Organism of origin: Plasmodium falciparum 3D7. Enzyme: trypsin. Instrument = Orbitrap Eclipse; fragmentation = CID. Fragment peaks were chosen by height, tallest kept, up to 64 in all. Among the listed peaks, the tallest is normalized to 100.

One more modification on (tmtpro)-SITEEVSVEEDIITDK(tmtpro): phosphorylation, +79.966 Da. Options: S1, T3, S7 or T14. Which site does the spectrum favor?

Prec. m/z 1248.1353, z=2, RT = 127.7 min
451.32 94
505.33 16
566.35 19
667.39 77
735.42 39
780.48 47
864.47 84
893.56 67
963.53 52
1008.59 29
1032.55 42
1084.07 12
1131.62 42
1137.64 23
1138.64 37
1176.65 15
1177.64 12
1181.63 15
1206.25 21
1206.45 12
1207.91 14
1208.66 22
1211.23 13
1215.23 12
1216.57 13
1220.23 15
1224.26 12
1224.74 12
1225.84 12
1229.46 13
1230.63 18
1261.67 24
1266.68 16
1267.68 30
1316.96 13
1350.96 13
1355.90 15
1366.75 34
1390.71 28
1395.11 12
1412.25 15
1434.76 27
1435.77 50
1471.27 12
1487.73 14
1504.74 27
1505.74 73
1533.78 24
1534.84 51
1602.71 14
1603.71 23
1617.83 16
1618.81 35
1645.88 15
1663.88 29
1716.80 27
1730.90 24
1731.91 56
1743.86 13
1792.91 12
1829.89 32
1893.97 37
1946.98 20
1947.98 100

site: S7 | peptide: (tmtpro)-SITEEVS(ph)VEEDIITDK(tmtpro). Judged by b4 at 735.42, b5 at 864.47 and b6 at 963.53, the fit is to S7 and not to T3. Judged by b4 at 735.42, b5 at 864.47 and b6 at 963.53, the fit is to S7 and not to S1. The ion evidence from y3 at 667.39, y4 at 780.48 and y5 at 893.56 matches a modified S7 and not a modification on T14.

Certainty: 0.99
What each peak is:
451.32: y1
505.33: b2
566.35: y2
667.39: y3
735.42: b4
780.48: y4
864.47: b5
893.56: y5
963.53: b6
1008.59: y6
1032.55: b7-H3PO4
1131.62: b8-H3PO4
1137.64: y7
1266.68: y8
1434.76: y10-H3PO4
1504.74: b11-H3PO4
1602.71: b11
1603.71: b11 13C
1617.83: b12-H3PO4
1730.90: b13-H3PO4
1946.98: b15-H3PO4